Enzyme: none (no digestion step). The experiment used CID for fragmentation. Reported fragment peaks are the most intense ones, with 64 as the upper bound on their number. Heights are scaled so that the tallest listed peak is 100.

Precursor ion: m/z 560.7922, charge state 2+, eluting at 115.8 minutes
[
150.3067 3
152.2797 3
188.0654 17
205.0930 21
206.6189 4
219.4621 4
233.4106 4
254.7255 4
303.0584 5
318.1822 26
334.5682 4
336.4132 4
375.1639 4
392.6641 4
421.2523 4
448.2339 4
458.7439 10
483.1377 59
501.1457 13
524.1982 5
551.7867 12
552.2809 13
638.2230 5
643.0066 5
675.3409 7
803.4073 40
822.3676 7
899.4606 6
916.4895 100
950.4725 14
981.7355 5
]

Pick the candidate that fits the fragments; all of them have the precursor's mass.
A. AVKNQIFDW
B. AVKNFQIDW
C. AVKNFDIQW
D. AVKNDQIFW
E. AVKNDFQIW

AVKNDFQIW (E).

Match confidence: confident
Fragment ions: y2 = 318.1822 | b8++ = 458.7439 | precursor-H2O++ = 551.7867 | precursor-NH3++ = 552.2809 | b6 = 675.3409 | b7 = 803.4073 | y6 = 822.3676 | b8-NH3 = 899.4606 | b8 = 916.4895 | y7 = 950.4725